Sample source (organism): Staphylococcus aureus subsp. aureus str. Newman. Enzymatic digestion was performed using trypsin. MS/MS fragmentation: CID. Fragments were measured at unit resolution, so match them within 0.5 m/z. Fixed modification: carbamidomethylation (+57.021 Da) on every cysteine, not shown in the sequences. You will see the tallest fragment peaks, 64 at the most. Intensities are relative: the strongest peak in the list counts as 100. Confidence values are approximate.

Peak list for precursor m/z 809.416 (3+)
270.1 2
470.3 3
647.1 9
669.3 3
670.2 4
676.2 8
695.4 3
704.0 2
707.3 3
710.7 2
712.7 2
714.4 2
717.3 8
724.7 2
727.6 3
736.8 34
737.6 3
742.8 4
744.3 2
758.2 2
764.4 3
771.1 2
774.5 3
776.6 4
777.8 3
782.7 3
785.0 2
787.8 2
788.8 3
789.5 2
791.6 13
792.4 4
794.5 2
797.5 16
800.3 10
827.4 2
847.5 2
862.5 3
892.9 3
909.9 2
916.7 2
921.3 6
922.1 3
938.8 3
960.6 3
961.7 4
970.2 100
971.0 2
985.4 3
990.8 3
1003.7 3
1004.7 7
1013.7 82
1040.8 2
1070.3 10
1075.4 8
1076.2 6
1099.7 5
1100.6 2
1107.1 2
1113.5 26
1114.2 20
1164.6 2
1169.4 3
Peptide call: VTSISPGMVDTAITAAYNPTDR(+10.01)K(+8.01)
How sure: good, 90%
Molecular formula: C91[13C]12H170N22[15N]6O36S
Calculated monoisotopic mass: 2425.2278 Da
Explained intensity: 54%
Bonds covered: 5 of 22
Species: Staphylococcus aureus
Order taken from the database: V1-T2, P6-G7, M8-K23
Assignments: y18++ = 970.2, y19++ = 1013.7, y21-H2O+++ = 736.8, y21++ = 1113.5, y20++ = 1070.3, y18+++ = 647.1, b5-H2O = 470.3, y16++ = 892.9